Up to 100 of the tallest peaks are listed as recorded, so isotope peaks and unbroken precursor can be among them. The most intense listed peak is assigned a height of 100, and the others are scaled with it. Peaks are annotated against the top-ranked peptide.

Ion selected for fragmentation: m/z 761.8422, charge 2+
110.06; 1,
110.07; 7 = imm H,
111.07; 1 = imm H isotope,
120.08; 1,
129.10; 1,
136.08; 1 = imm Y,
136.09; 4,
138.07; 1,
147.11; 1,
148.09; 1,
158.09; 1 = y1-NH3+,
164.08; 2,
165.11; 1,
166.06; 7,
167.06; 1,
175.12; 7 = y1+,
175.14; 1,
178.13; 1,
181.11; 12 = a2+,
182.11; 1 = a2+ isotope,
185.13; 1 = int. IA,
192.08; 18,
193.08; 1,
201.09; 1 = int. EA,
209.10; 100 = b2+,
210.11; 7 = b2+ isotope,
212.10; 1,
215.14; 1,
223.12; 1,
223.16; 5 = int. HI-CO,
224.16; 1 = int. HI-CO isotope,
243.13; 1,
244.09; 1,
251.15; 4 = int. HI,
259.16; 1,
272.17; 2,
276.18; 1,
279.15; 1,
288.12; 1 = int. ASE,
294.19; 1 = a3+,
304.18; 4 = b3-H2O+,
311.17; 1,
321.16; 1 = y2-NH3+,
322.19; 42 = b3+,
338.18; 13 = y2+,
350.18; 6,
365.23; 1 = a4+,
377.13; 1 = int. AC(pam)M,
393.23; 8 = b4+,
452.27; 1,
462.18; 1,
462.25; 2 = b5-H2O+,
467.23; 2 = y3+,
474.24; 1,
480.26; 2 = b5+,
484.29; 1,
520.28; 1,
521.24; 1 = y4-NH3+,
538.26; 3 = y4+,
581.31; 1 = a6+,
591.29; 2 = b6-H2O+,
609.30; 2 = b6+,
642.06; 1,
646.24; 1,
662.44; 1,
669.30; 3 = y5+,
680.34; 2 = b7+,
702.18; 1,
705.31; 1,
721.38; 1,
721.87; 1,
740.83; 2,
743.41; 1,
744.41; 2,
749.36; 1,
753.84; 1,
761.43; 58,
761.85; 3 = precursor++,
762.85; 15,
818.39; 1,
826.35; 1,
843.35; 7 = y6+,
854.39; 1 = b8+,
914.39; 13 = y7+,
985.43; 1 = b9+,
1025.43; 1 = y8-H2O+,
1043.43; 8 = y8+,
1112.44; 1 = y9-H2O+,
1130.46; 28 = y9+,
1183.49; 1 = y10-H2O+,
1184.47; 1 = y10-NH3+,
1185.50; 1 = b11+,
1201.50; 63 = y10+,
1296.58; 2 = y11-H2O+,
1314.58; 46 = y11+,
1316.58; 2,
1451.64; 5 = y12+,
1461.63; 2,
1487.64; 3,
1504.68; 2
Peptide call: AHIASEAC(pam)MAEYR
Certainty: fairly high, 90%
PTMs: propionamide on C8 | Molecular formula: C63H99N19O21S2 | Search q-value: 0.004 | Protein's organism: Sordaria macrospora

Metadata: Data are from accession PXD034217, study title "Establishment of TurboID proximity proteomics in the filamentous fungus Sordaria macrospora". Species sampled: Sordaria macrospora. Sample details: material: mycelium; medium: Sordaria Westergaard's medium with 50 nM biotin and 40 mg/L arginine; time: 4 days growth; treatment: biotin boost 10 µM, 30 min; extract: biotin affinity purification (Strep-Tactin). Protease used: trypsin. Instrument: Q Exactive HF. Note that fragments of known charge are reported as if singly charged.